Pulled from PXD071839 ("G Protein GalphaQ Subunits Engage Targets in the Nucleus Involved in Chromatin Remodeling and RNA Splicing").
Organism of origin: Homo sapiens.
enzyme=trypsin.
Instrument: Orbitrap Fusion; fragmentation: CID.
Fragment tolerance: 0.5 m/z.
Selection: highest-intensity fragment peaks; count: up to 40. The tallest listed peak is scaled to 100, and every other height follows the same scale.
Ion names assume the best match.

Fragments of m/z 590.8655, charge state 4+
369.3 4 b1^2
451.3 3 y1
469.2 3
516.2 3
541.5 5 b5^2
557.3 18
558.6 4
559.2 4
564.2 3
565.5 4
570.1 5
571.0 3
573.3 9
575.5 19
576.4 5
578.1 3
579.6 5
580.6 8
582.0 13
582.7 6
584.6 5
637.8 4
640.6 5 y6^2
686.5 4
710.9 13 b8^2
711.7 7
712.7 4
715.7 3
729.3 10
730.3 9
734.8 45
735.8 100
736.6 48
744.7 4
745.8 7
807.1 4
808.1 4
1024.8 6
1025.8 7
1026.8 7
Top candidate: (+304.21)-K(+304.21)AEGSPNQGK(+304.21)K(+304.21)
Chance of being right: 90%
Modifications: a TMTpro tag on the N-terminus, a TMTpro tag on K1, a TMTpro tag on K10 and a TMTpro tag on K11 | Molecular formula: C79[13C]28H182N20[15N]8O29 | Theoretical neutral mass: 2359.4330 Da | Error: -0.0 ppm | Matched intensity: 7% | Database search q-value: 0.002 | Species: Homo sapiens | Observed mass: 2359.433 Da | Order not shown by the fragments: A2-S5, P6-Q8, G9-K10